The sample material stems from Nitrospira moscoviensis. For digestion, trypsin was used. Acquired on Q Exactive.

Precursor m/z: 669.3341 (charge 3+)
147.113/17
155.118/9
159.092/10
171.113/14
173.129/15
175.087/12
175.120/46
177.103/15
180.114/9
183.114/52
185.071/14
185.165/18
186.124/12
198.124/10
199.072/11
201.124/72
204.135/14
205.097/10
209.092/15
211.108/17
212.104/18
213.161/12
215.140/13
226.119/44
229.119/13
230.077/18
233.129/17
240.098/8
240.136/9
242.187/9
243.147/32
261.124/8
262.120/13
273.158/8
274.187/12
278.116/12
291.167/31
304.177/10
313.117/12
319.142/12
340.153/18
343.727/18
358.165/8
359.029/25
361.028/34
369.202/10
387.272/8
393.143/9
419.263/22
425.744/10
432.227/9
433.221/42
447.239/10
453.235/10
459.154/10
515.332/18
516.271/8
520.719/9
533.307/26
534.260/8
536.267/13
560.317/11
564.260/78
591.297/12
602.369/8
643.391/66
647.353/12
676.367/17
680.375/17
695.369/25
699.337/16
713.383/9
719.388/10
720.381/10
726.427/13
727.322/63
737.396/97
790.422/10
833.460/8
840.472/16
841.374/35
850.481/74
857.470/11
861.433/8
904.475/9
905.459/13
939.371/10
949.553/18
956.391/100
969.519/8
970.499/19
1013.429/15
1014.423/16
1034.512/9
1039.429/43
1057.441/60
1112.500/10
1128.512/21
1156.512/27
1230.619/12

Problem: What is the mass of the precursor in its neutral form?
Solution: 2004.980 Da [(m/z − 1.00728) × 3].

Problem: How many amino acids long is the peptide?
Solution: Residues: 17.

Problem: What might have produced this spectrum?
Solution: {"RFEMYNDTVLGFNKSGK": "99%"}

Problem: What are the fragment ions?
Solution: 147.113 is y1, 204.135 is y2, 291.167 is y3, 419.263 is y4, 533.307 is y5, 680.375 is y6, 737.396 is y7, 369.202 is y7++, 850.481 is y8, 425.744 is y8++, 949.553 is y9, 304.177 is b2, 433.221 is b3, 564.260 is b4, 727.322 is b5, 841.374 is b6, 956.391 is b7, 1057.441 is b8, 1156.512 is b9, 186.124 is y2-H2O, 273.158 is y3-H2O, 719.388 is y7-H2O, 833.460 is y8-NH3, 939.371 is b7-NH3, 1039.429 is b8-H2O, 536.267 is a4, 1128.512 is a9, 171.113 is int LG, 173.129 is int TV-CO, 177.103 is int GF-CO, 183.114 is int TV-H2O, 185.165 is int VL-CO, 201.124 is int TV, 205.097 is int GF, 213.161 is int VL, 230.077 is int ND, 243.147 is int NK, 262.120 is int FN, 278.116 is int YN, 319.142 is int GFN, 393.143 is int YND, 432.227 is int LGFN, 447.239 is int GFNK
Probably co-isolated: EVELKNPYENM(+15.99)GAQLVR, charge 3, m/z 669.34; its peaks: 175.120 is y1, 229.119 is b2, 274.187 is y2, 358.165 is b3, 387.272 is y3, 515.332 is y4, 643.391 is y6, 713.383 is b6, 790.422 is y7, 904.475 is y8